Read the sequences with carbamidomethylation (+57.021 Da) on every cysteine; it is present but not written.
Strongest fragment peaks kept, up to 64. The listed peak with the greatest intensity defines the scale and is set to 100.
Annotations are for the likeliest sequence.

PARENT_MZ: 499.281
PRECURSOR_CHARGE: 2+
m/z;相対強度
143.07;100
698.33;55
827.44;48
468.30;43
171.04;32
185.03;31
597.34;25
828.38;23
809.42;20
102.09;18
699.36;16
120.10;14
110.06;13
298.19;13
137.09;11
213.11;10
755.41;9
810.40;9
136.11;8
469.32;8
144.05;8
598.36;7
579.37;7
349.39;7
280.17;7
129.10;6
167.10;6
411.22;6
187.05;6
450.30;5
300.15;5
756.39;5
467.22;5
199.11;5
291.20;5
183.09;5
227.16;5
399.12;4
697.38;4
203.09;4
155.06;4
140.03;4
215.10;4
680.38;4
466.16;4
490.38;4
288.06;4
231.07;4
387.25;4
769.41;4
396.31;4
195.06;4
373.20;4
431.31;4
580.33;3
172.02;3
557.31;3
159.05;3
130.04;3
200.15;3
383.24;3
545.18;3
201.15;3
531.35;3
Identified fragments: 185.03 (y1 +R[+10.0083]); 298.19 (y2 +L); 411.22 (y3 +L); 468.30 (y4 +G); 597.34 (y5 +E); 698.33 (y6 +T); 827.44 (y7 +E); 171.04 (b2 +GL); 300.15 (b3 +E); 167.10 (y1-18); 280.17 (y2-18); 450.30 (y4-18); 579.37 (y5-18); 680.38 (y6-18); 809.42 (y7-18); 383.24 (b4-18); 143.07 (a2); 373.20 (a4); 469.32 (y4 M+1); 598.36 (y5 M+1); 699.36 (y6 M+1); 828.38 (y7 M+1)
Proposed sequence: GLETEGLLR[+10.0083]
Estimated confidence: 99%
Monoisotopic mass: 996.5479 Da | Explained intensity: 66% | Protein match: Rho GTPase-activating protein 18 (ARHGAP18, Q8N392) | Residues: 357-365 | Precursor neutral mass: 996.547 Da

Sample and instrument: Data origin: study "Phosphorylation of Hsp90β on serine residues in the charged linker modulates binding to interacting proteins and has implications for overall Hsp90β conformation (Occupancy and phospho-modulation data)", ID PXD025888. The sample material stems from Homo sapiens. Instrument: Orbitrap Fusion. Fragment m/z values are accurate only to about 0.5.